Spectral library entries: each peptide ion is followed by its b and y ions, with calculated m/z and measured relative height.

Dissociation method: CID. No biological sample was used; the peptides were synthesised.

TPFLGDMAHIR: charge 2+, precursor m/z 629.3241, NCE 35
199.108 20 b2
288.203 60 y2
346.176 210 b3
400.198 50 y7++
425.262 120 y3
456.740 50 y8++
459.260 160 b4
496.299 120 y4
516.282 30 b5
530.274 569 y9++
578.800 360 y10++
742.366 150 y6
762.349 50 b7
799.388 999 y7
833.386 40 b8
912.472 300 y8
970.445 60 b9
1059.540 180 y9
1083.529 80 b10

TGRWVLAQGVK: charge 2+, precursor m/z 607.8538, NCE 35
246.181 94 y2
303.203 281 y3
315.178 156 b3
357.208 31 b6++
392.727 47 b7++
431.261 203 y4
456.756 78 b8++
485.267 468 b9++
501.257 62 b4
502.298 453 y5
528.819 94 y9++
534.801 94 b10++
557.330 78 y10++
600.325 359 b5
615.382 219 y6
713.409 562 b6
714.451 390 y7
784.446 656 b7
900.530 281 y8
912.505 578 b8
969.526 656 b9
1068.595 999 b10

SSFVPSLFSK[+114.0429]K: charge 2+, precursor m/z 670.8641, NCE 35
322.140 180 b3
421.208 170 b4
460.764 150 y7++
476.283 30 y3
510.298 70 y8++
583.832 70 y9++
623.351 50 y4
718.377 10 b7
736.435 10 y5
823.467 30 y6
865.445 10 b8
920.520 999 y7
1019.588 50 y8

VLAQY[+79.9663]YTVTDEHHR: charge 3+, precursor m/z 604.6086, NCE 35
213.160 60 b2
284.197 20 b3
312.178 10 y2
447.215 10 y7++
497.739 20 y8++
578.279 100 y4
693.306 10 y5
700.785 160 y10++
750.824 20 b12++
764.814 70 y11++
794.354 10 y6
800.333 999 y12++
819.353 20 b13++
856.875 90 y13++

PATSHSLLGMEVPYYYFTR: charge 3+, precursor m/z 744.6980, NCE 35
404.222 10 b8++
423.235 30 y3
432.732 20 b9++
494.236 10 b5
498.253 40 b10++
505.243 490 y7++
554.777 90 y8++
562.774 789 b11++
586.298 60 y4
612.308 559 b12++
660.834 20 b13++
694.352 20 b7
713.329 20 y11++
749.362 50 y5
807.436 60 b8
823.898 80 b15++
864.457 40 b9
869.929 20 y14++
905.429 30 b16++
912.425 60 y6
938.459 20 y15++
978.964 10 b17++
995.498 30 b10
1009.478 999 y7
1029.488 20 b18++
1108.546 70 y8
1124.541 90 b11
1223.609 220 b12
1237.589 20 y9

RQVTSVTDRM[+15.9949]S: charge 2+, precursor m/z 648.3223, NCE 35
409.186 333 y3
522.283 444 b9++
595.801 222 b10++
671.383 111 b6
887.458 999 b8

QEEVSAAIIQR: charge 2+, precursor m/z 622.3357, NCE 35
258.108 55 b2
303.178 166 y2
387.151 111 b3
416.262 721 y3
486.219 111 b4
529.346 500 y4
573.251 55 b5
600.383 555 y5
671.420 333 y6
715.326 55 b7
758.452 999 y7
828.410 111 b8
857.520 222 y8
986.563 222 y9

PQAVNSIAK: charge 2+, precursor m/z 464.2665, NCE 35
147.113 50 y1
218.150 80 y2
226.119 390 b2
297.156 130 b3
331.234 20 y3
396.224 50 b4
415.740 50 y8++
418.266 40 y4
510.267 20 b5
532.309 110 y5
597.299 40 b6
631.377 220 y6
702.414 999 y7
710.383 30 b7
781.420 40 b8
830.473 150 y8